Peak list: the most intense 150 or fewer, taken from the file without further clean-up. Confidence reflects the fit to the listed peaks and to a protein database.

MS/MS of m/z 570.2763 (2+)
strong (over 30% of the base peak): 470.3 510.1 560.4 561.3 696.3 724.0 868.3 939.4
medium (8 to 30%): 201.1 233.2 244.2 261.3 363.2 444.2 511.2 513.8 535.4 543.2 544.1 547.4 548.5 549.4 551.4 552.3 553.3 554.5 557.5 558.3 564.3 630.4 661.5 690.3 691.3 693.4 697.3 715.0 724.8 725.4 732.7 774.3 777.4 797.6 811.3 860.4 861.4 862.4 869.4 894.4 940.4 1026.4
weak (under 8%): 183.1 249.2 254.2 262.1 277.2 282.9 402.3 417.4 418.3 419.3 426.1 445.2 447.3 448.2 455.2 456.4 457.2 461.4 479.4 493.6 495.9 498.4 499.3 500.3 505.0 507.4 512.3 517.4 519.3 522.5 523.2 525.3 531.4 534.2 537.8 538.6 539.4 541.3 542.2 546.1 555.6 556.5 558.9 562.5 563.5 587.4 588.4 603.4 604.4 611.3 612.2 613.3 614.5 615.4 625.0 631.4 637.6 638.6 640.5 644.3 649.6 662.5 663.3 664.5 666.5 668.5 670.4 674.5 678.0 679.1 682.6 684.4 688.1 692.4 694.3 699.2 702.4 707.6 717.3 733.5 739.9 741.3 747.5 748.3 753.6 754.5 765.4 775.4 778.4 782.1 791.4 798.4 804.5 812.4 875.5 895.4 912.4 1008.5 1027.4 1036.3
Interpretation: LSAGDWFTSR
Assignment confidence: 99%
Not ruled out: none
Modified residues: none
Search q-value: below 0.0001
Neutral mass: 1138.538 Da
Order not shown by the fragments: S9-R10
Explained peaks: b_2-18 at 183.1 | b_2 at 201.1 | a_3 at 244.2 | b_3-18 at 254.2 | y_2 at 262.1 | y_3 at 363.2 | b_5 at 444.2 | b_5 13C at 445.2 | y_8^2+ at 470.3 | y_4 at 510.1 | y_4 13C at 511.2 | y_9^2+ at 513.8 | p-18^2+ at 561.3 | b_6 at 630.4 | b_6 13C at 631.4 | y_5 at 696.3 | y_5 13C at 697.3 | b_7 at 777.4 | b_7 13C at 778.4 | y_6 at 811.3 | y_6 13C at 812.4 | b_8-18 at 860.4 | y_7 at 868.3 | y_7 13C at 869.4 | y_8 at 939.4 | y_8 13C at 940.4 | y_9-18 at 1008.5 | y_9 at 1026.4 | y_9 13C at 1027.4

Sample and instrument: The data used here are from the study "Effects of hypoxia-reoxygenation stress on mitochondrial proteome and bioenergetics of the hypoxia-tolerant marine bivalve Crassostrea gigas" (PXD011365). The sample derives from Magallana gigas. Sample conditions: material: gill mitochondria; extract: phosphoprotein-enriched mitochondrial proteins. The protein sample was treated with trypsin for digestion. MS2 resolution: low (0.5 m/z tolerance).